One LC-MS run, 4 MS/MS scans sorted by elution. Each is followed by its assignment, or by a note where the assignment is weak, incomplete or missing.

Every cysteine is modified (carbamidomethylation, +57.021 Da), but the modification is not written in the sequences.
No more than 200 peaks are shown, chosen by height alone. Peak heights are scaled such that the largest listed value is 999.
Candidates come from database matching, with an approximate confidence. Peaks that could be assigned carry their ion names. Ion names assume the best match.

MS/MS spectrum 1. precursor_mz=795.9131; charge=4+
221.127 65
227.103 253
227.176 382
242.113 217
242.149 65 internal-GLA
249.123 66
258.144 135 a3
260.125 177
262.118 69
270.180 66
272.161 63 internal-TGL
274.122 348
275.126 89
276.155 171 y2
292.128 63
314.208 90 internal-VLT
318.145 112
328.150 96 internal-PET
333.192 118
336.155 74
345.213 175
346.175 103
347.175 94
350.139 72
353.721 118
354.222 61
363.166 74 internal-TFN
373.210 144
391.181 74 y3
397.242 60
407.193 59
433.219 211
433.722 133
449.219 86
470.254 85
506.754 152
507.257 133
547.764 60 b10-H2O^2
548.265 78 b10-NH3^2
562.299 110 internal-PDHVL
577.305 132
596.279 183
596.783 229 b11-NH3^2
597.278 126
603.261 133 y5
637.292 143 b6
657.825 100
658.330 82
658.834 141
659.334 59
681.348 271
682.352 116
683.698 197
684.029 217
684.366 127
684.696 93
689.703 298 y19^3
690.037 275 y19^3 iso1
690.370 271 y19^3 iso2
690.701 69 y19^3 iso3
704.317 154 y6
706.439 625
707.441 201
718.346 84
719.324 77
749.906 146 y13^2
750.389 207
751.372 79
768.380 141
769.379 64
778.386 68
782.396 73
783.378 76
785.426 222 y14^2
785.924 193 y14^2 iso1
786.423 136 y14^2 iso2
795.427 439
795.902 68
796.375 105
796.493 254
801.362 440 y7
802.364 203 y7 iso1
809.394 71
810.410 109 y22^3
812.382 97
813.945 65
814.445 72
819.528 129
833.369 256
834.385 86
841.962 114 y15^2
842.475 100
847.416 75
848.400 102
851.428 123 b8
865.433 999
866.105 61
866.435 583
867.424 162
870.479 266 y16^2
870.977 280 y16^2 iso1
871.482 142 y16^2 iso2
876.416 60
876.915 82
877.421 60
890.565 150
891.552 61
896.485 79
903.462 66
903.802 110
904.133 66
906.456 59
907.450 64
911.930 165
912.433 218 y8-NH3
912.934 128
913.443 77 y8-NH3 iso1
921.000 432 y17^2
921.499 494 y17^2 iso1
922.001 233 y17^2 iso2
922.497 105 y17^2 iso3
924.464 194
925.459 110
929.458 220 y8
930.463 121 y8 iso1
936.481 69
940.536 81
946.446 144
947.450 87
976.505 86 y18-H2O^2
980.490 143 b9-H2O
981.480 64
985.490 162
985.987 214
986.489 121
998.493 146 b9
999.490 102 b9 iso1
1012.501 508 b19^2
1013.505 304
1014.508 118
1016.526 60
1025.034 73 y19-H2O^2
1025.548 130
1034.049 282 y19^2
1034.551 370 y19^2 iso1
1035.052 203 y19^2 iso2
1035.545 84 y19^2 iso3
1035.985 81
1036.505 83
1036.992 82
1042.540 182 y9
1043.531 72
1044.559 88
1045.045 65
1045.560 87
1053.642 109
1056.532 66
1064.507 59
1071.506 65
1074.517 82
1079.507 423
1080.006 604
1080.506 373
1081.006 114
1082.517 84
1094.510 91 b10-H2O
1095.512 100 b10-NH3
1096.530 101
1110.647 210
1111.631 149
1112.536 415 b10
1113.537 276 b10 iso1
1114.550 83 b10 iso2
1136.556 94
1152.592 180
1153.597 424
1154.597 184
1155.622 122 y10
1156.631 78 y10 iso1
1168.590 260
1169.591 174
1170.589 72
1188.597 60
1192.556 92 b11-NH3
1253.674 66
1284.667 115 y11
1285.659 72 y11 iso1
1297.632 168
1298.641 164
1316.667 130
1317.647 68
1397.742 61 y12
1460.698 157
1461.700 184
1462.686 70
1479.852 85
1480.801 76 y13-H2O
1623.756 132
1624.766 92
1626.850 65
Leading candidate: STPDHVLTFNPETGLATLEIIKPTPDDEK isolated at M+2 99%
Formula: C141H224N34O49 | From protein: Titin (PSYICH_LOCUS13790, A0A9P0D7V0) | Protein's organism: Psylliodes chrysocephalus | Stretches of unproven order: S1-V6, P11-E12, P25-D26, E28-K29

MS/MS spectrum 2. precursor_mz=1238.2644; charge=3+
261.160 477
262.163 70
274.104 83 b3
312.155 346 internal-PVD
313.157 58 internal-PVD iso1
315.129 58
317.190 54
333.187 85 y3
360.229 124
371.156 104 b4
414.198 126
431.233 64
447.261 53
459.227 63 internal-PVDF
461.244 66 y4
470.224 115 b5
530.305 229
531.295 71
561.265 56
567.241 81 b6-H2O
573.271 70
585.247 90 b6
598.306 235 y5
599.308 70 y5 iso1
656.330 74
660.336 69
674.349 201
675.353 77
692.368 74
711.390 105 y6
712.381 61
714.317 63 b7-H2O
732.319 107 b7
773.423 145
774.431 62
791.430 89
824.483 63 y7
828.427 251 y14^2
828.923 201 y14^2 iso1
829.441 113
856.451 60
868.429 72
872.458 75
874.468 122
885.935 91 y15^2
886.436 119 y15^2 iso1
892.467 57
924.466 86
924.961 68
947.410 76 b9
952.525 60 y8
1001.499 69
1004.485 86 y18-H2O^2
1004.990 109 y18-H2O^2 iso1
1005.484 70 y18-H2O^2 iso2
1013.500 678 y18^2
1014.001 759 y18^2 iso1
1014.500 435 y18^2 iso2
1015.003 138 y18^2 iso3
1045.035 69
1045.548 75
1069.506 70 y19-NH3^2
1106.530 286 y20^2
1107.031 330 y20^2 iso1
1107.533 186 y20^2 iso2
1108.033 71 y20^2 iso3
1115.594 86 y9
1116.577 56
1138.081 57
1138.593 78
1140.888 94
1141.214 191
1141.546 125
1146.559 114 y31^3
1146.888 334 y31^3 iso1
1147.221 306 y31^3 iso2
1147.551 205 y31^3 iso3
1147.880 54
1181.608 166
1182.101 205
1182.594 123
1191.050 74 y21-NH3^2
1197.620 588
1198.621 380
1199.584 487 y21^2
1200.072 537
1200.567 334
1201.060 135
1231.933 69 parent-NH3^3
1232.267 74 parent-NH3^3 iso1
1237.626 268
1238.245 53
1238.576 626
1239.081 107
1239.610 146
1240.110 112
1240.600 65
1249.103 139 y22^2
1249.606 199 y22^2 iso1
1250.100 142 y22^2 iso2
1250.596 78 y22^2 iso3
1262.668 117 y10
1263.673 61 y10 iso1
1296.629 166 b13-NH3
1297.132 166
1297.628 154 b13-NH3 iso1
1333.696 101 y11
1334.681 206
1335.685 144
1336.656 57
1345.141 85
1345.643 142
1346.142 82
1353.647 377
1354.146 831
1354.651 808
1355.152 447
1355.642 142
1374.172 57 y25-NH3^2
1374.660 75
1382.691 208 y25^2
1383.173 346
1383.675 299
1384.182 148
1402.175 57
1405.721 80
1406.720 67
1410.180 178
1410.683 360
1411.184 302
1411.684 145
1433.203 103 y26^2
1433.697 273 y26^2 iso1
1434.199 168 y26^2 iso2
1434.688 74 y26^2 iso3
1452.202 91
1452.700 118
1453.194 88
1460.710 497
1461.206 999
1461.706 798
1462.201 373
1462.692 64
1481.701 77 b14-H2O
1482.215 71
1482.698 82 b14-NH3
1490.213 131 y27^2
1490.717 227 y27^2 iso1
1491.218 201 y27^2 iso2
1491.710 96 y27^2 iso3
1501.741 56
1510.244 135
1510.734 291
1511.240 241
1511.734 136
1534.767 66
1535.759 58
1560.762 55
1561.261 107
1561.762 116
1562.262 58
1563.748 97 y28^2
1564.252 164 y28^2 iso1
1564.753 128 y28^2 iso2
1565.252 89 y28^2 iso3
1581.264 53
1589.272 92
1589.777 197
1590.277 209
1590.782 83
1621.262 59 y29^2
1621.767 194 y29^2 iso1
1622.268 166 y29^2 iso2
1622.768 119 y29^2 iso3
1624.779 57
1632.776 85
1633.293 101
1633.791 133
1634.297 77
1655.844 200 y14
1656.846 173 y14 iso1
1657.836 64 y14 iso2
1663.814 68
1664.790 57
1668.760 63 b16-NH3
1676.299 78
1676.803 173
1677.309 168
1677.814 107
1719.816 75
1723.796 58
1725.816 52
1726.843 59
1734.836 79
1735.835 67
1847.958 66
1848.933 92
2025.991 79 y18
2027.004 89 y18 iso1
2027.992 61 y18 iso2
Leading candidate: SGEPVDFNTGPIVWGEPGTN[Deamidated]GQHAFYQLIHQGTR isolated at M+2 90%
Formula: C166H240N46O52 | From protein: Glucose-6-phosphate isomerase (PSYICH_LOCUS11552, A0A9P0CXS1) | Protein's organism: Psylliodes chrysocephalus | Stretches of unproven order: S1-E3, G10-I12, G15-E16, P17-T19, G21-H23, G32-R34

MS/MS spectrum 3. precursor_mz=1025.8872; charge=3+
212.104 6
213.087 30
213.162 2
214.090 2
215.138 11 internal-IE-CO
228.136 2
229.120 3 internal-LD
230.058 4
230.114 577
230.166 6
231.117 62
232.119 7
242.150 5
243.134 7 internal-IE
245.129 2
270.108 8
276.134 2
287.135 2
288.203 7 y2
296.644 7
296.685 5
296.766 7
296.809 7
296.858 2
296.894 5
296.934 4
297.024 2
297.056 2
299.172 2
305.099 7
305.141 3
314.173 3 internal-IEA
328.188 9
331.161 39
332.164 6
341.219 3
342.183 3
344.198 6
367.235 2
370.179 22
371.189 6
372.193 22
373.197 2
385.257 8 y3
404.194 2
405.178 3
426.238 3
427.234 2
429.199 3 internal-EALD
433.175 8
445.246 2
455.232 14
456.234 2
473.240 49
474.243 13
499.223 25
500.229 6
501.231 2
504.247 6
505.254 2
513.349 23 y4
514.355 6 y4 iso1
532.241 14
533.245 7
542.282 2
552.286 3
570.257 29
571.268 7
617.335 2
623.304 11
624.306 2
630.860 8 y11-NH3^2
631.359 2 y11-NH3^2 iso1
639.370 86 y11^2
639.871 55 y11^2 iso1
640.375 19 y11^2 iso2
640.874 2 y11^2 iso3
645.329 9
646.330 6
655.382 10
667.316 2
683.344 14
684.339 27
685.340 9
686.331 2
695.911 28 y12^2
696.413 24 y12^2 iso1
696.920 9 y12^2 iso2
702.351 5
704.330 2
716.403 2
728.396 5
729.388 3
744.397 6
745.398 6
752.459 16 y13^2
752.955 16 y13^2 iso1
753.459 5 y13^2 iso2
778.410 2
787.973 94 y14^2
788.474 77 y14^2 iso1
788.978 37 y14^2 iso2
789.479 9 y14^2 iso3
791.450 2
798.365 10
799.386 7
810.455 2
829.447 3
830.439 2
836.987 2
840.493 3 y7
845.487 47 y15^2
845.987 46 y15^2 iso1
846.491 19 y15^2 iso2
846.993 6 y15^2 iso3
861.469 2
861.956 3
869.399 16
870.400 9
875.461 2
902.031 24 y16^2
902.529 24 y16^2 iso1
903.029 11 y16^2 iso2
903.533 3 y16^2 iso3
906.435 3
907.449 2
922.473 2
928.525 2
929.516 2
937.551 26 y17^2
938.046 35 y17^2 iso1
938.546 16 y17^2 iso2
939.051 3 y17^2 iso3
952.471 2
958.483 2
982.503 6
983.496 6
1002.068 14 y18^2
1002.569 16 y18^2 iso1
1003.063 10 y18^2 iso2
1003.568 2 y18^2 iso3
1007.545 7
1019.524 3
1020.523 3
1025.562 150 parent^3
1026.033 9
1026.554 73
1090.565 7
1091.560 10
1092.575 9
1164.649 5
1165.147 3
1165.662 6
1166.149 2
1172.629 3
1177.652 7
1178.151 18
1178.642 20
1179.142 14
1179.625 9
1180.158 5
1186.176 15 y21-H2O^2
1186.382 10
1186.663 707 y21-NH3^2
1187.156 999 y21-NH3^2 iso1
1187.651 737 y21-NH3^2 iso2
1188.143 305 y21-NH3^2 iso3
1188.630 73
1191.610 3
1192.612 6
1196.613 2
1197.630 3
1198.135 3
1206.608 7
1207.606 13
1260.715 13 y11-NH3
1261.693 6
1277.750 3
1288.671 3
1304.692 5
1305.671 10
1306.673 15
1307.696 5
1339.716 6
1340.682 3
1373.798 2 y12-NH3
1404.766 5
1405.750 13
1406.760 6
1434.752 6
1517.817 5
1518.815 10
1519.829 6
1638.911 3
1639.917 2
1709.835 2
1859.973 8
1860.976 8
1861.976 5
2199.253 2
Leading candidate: EGKADGKCLIEALDAILPPSRPTEKPLR isolated at M+1 90%
Formula: C134H228N38O42S | From protein: Elongation factor 1-alpha (PSYICH_LOCUS4170, A0A9P0CKU5) | Protein's organism: Psylliodes chrysocephalus | Stretches of unproven order: E1-I10, P18-R21, P22-E24, L27-R28

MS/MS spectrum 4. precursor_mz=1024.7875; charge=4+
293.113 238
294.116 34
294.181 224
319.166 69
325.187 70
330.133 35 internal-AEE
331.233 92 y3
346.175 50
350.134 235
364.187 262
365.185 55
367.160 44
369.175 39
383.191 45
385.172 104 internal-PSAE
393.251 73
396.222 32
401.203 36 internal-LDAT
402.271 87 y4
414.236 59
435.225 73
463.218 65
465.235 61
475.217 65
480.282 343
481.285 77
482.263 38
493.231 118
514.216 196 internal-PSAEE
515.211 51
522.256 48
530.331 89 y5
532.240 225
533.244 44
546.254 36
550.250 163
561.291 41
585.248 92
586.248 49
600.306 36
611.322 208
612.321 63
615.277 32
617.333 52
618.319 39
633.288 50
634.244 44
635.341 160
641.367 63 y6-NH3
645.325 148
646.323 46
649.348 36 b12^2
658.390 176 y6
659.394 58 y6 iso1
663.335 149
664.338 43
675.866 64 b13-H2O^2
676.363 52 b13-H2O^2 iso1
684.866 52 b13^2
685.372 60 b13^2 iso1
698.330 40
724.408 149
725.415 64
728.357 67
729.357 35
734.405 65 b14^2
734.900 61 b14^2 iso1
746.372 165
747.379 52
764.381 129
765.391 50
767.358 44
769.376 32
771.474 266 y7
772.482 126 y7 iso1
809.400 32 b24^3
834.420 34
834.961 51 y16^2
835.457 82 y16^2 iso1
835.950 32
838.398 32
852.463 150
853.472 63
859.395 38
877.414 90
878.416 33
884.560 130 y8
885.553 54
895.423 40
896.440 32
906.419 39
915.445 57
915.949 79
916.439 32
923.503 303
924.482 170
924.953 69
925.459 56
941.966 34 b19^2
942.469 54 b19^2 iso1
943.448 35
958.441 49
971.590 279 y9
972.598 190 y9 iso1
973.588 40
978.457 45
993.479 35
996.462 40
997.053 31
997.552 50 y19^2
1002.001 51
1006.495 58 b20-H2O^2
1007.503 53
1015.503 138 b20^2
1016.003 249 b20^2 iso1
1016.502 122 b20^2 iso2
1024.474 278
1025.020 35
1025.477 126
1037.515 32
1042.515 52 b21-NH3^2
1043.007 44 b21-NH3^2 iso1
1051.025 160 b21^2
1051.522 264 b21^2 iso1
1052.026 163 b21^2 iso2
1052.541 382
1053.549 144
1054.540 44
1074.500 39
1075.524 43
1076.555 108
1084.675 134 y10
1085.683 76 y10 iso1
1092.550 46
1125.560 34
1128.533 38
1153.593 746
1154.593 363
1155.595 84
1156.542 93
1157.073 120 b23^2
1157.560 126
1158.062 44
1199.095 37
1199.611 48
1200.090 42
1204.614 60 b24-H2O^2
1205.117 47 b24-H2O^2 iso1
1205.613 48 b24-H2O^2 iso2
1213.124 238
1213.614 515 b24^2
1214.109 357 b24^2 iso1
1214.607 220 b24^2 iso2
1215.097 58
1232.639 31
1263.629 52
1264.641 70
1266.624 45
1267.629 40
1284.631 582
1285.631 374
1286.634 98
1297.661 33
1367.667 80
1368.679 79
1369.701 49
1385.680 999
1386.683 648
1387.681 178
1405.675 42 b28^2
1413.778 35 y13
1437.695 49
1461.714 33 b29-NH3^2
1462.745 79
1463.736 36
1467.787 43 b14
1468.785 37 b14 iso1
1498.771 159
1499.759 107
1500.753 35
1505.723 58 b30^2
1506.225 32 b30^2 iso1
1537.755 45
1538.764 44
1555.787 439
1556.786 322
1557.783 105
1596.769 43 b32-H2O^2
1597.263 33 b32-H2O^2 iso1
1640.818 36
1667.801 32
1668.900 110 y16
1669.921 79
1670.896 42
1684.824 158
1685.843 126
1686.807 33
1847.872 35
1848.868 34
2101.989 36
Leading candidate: KVIHTNFGLDATAVGDEGGFAPN[Deamidated]IPSAEEALSLIQQAIAK isolated at M+2 70%; KVIHTNFGLDATAVGDEGGFAPNIPSAEEALSLIQQAIAK isolated at M+3 15%
From protein: Enolase (PSYICH_LOCUS1962, A0A9P0CL10) | Protein's organism: Psylliodes chrysocephalus

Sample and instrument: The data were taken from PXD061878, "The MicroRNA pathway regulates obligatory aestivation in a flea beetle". Source species: Psylliodes chrysocephalus. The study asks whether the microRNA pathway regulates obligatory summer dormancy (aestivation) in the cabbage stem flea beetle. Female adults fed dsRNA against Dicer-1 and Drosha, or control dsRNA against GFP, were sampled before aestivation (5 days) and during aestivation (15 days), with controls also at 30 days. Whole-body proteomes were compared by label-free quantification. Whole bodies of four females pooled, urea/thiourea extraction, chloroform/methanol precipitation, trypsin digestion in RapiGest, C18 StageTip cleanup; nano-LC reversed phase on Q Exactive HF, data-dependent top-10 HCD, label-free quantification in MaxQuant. Sample conditions: material: whole body, adult females (pool of 4). The proteins underwent trypsin digestion. For these spectra the fragmentation method was HCD.